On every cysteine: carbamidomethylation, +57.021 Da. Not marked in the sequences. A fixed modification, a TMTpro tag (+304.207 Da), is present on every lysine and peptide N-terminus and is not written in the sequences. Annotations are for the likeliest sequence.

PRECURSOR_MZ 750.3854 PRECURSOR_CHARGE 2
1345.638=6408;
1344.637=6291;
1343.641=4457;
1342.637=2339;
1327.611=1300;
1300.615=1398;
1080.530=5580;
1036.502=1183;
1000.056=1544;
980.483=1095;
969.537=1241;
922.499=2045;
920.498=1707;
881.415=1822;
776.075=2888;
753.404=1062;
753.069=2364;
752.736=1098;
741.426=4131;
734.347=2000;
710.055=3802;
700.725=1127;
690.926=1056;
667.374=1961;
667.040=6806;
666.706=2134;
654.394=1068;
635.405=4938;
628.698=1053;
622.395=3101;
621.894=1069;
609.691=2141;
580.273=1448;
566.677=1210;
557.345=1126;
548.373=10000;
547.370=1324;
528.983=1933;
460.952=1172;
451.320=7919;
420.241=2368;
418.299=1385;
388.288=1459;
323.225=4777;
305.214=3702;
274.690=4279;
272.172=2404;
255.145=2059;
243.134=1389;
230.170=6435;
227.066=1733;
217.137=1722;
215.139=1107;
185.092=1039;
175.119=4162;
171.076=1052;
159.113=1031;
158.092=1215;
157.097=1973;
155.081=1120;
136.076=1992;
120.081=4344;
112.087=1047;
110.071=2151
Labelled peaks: {"y1 +R": 175.119, "y2 +P": 272.172, "y8": 920.498, "y9 +C": 1080.530, "b1 +D": 420.241, "b2 +C": 580.273, "b4 +PG": 734.347, "b5 +F": 881.415, "b6 +V": 980.483, "y1-NH3": 158.092, "y2-NH3": 255.145, "R-NH3 immonium": 112.087, "F immonium": 120.081, "intact tag": 305.214}
Proposed sequence: DCPGFVFTPR - very high
Mods: only the fixed ones
Elemental formula: C62[13C]7H103N15[15N]2O18S
Error: -0.1 ppm
Matched intensity: 21%
Taxon: Homo sapiens
Neutral mass: 1498.756 Da

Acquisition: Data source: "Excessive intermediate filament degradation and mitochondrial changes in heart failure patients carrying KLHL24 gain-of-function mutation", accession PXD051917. The analysed material came from Homo sapiens. The protease used was trypsin. Spectra were acquired by HCD fragmentation; the instrument was Orbitrap Exploris 480.